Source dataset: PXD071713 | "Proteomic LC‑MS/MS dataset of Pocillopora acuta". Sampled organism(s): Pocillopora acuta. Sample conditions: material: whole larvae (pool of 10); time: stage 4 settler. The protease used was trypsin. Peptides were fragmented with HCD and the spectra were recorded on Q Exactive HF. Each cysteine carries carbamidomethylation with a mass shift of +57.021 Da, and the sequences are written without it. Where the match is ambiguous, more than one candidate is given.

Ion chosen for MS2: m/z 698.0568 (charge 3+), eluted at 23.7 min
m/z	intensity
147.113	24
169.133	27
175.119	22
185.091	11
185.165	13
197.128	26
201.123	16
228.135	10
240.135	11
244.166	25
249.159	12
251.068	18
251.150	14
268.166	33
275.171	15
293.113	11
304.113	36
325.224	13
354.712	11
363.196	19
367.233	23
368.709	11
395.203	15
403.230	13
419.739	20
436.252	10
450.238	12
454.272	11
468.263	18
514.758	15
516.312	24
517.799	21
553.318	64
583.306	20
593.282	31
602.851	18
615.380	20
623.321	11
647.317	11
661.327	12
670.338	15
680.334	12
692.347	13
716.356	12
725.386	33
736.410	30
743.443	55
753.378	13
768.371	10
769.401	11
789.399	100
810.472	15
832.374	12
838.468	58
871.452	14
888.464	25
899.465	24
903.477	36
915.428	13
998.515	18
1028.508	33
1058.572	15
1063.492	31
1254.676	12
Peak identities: 593.282 = y5+, 692.347 = y6+, 789.399 = y7+, 395.203 = y7++, 888.464 = y8+, 1058.572 = y10+, 725.386 = b6+, 363.196 = b6++, 838.468 = b7+, 419.739 = b7++, 468.263 = b8++, 517.799 = b9++, 553.318 = b10++, 602.851 = b11++, 185.165 = a2+, 810.472 = a7+, 268.166 = int PVA, 325.224 = int PVK, 367.233 = int PVAV, 583.306 = int PVKEE, 670.338 = int PVKEES
Putative IDs:
1. VLHHTHIPVAVVPVKEEST: very strong, 99%
Modified residues: none
Molecular formula: C95H154N26O27
Calculated mass: 2091.1477 Da
Precursor error: +0.4 ppm
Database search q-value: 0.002
Observed mass: 2091.149 Da